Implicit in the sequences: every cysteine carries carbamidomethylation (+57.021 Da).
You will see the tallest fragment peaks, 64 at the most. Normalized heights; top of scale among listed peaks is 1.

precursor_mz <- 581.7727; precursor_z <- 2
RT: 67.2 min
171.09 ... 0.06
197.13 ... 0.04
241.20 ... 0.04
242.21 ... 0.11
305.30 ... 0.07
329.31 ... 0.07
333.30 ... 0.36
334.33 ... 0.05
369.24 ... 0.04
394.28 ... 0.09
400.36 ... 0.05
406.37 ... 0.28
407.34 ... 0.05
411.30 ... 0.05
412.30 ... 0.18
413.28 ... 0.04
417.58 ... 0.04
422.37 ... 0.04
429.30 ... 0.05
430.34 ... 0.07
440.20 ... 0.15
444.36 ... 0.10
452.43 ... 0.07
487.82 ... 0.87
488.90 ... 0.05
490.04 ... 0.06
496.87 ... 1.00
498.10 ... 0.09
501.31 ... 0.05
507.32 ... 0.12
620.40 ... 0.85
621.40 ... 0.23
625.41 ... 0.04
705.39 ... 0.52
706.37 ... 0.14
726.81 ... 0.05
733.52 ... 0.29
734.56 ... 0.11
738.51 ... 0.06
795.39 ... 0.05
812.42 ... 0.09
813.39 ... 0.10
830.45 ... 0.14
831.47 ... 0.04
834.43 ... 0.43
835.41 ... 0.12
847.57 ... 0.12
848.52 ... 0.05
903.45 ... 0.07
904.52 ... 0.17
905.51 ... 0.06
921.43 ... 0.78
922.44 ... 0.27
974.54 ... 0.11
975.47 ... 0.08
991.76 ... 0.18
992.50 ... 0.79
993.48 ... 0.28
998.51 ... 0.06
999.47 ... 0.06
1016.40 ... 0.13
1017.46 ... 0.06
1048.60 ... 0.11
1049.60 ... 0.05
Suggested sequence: GLASEENEWK
How sure: 99%
Modified residues: none; Elemental formula: C50H75N13O19; Intensity explained: 65%; Cleavages seen: 6 of 9; Source protein: Uncharacterized protein (B9G79_11455, A0A1Z3N9J8); Residues: 174-183; Organism: Bdellovibrio bacteriovorus
Peak labels: y2 (333.30); y5 (705.39); y6 (834.43); y7 (921.43); y8 (992.50); y8++ (496.87); b2 (171.09); b3 (242.21); b4 (329.31); b8 (830.45); b9 (1016.40); y3-H2O (444.36); y7-H2O (903.45); y7-NH3 (904.52); y8-H2O (974.54); y8-H2O++ (487.82); b5-H2O (440.20); b8-H2O (812.42); b8-NH3 (813.39); b9-H2O (998.51); b9-NH3 (999.47); a5 (430.34); y5 isotope (706.37); b8 isotope (831.47); y6 isotope (835.41); y7-NH3 isotope (905.51); y7 isotope (922.44); y8 isotope (993.48); b9 isotope (1017.46)

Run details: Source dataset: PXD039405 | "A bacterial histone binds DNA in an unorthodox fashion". Sample details: organism: Bdellovibrio bacteriovorus; material: cells; extract: sucrose gradient top fraction (soluble cytosolic proteins); method: LTQ Orbitrap Velos, CID, 120 min stepped gradient. Enzyme: trypsin. Acquired with CID fragmentation. Fragments were measured at unit resolution, so match them within 0.5 m/z.